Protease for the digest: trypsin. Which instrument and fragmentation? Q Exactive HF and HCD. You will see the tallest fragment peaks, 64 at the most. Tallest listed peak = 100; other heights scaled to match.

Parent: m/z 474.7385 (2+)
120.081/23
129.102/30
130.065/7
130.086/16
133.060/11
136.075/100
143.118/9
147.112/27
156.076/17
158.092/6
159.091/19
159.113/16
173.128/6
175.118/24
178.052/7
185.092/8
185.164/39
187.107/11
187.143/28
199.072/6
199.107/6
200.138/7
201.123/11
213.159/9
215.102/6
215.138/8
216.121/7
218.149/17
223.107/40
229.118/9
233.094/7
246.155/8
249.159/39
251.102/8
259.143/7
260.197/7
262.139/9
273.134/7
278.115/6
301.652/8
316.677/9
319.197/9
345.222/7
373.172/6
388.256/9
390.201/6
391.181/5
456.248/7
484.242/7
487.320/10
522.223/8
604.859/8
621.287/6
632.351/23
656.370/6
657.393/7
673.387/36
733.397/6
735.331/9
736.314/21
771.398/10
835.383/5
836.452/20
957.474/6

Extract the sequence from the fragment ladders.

With m/z 474.7385 and charge 2+, the precursor has a neutral mass of 947.462 Da.

From the C-terminus, the y series, with water plus one proton (19.018) as its origin:
y1 147.112: +128.094 = K
y2 262.139: +115.027 = D
y3 391.181: +129.042 = E
y4 522.223: +131.042 = M
y5 621.287: +99.064 = V
y6 736.314: +115.027 = D
y7 835.383: +99.069 = V
The whole peptide (MH+) lies 113.09 above the last y ion, matching L/I

The sequence assigned to this spectrum is LVDVMEDK, and its computed mass is 947.463 Da. Caveat: nothing in these steps tells L from I.

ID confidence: confident
Labelled peaks: 129.102 y1-H2O; 130.086 y1-NH3; 147.112 y1; 185.164 a2; 213.159 b2; 262.139 y2; 373.172 y3-H2O; 391.181 y3; 522.223 y4; 621.287 y5; 736.314 y6; 835.383 y7